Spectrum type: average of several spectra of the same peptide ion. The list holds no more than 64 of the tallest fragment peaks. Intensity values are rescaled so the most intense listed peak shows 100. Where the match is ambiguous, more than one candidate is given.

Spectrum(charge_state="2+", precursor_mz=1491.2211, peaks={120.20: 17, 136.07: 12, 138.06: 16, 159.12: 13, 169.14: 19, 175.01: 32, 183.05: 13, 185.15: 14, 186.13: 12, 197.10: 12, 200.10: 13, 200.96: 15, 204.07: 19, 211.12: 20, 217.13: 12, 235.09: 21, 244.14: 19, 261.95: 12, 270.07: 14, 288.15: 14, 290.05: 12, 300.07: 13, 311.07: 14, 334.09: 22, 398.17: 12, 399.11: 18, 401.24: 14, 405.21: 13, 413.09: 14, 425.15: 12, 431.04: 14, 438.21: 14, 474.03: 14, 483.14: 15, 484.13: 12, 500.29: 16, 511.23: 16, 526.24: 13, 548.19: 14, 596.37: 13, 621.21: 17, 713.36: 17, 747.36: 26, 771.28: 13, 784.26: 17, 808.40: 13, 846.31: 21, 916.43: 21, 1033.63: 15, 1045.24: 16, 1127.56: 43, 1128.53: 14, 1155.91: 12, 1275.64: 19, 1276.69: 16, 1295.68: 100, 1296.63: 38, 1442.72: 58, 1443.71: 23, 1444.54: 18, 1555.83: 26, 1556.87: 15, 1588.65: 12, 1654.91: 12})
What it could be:
1. M(+15.99)SVASFYNPGADAVIFPAPALVGAAEEDR 99%
Molecular formula: C133H201N33O43S; Bond coverage: 14 of 28; Residues the ladder does not order: M1-S2, S5-N8, P9-A13, P17-A18, P19-L21, G23-A25
Peak identities: 136.07 = immonium Y | 175.01 = y1 | 217.13 = b2-H2O | 235.09 = b2 | 290.05 = y2 | 334.09 = b3 | 401.24 = y3-H2O | 405.21 = b4 | 548.19 = y4 | 621.21 = b6-H2O | 747.36 = y7 | 784.26 = b7-H2O | 846.31 = y8 | 916.43 = b8 | 1033.63 = y21²⁺ | 1127.56 = y11 | 1128.53 = y11 13C | 1295.68 = y13 | 1296.63 = y13 13C | 1442.72 = y14 | 1443.71 = y14 13C | 1555.83 = y15 | 1556.87 = y15 13C | 1654.91 = y16

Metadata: The sample is from Zea mays. These are HCD spectra. The fragment scans are low resolution (about ±0.5 m/z).